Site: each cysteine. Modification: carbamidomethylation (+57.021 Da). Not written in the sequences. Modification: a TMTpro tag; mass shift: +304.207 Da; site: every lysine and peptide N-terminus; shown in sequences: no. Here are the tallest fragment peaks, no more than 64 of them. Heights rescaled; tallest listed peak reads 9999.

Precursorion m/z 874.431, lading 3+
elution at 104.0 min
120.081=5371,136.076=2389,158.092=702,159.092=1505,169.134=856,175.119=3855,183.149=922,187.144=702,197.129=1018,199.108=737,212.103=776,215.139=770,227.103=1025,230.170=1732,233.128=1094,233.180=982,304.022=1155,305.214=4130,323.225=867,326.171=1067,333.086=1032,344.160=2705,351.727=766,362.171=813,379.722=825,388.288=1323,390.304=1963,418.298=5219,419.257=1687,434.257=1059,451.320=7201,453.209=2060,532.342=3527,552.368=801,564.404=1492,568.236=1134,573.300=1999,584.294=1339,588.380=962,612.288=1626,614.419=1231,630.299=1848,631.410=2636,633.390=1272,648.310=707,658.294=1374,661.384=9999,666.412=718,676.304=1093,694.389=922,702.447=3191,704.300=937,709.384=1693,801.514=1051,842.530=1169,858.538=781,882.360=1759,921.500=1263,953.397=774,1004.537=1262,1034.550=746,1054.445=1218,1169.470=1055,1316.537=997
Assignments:
175.119,y(1)
453.209,y(3)
568.236,y(4)
882.360,y(7)
953.397,y(8)
1054.445,y(9)
1169.470,y(10)
1316.537,y(11)
418.298,b(1)
532.342,b(3)
661.384,b(4)
921.500,b(6)
158.092,y(1)-NH3
1004.537,b(7)-H2O
390.304,a(1)
633.390,a(4)
187.144,int(TL-CO)
197.129,int(TL-H2O)
199.108,int(EP-CO)
215.139,int(TL)
227.103,int(EP)
344.160,int(PYT-H2O)
362.171,int(PYT)
120.081,imm. F
136.076,imm. Y
305.214,intact tag
Candidate: IGGEPYTLGLFDTAGQEDYDR
Conf.: 99%
Modifications: only the fixed ones
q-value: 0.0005
Protein match: Cell division control protein 42 homolog (Cdc42, Q8CFN2)
Location: 46-66
Neutral mass: 2620.271 Da
Order taken from the database: P5-Y6, T7-L10, G15-E17, Y19-D20

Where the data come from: Taxon: Rattus norvegicus. Male Wistar rats were fed the direct thyroid toxicant propylthiouracil or the indirect toxicant phenytoin at two doses for 2 or 4 weeks, or 4 weeks plus 2 weeks recovery, with vehicle-diet controls, to study thyroid toxicity by multi-omics. Liver and thyroid proteomes were measured in TMTpro 16-plex mixes, each combining treatment groups, controls and a pooled reference. The runs here are the two fractions of one liver TMT mix. Conditions of this sample: strain: Wistar (RjHan:WI), male; material: liver; fraction: 2. Protein digestion was performed with trypsin. Mass spectrometer: Q Exactive HF. Fragmentation method: HCD.